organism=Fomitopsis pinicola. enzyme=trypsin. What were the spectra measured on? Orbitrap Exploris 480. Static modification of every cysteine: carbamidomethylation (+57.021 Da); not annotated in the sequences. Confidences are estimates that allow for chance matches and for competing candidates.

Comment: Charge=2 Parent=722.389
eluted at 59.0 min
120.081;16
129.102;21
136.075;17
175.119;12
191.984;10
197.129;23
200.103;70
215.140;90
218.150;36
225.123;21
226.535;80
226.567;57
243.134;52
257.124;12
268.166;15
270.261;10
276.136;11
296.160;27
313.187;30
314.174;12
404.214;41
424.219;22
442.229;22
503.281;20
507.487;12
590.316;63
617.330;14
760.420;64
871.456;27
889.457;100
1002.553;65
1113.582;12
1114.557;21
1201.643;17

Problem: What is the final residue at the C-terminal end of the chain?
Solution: Lysine, i.e. K.

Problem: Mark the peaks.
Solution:
- y2, 218.150
- y4, 404.214
- y5, 503.281
- y6, 590.316
- y8, 760.420
- y9, 889.457
- y10, 1002.553
- y12, 1201.643
- b2, 243.134
- b3, 314.174
- b4, 442.229
- y1-18, 129.102
- y9-18, 871.456
- y11-17, 1113.582
- b2-18, 225.123
- b3-18, 296.160
- b4-18, 424.219
- a2, 215.140
- int AQ, 200.103
- int LAQ, 313.187

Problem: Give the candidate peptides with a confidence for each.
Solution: ELAQIEGISVGEAK
Posterior probability: 0.99

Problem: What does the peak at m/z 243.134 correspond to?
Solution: m/z 243.134 represents b2, namely the first 2 residues (EL), charge 1+.

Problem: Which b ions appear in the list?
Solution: b2, b3 and b4.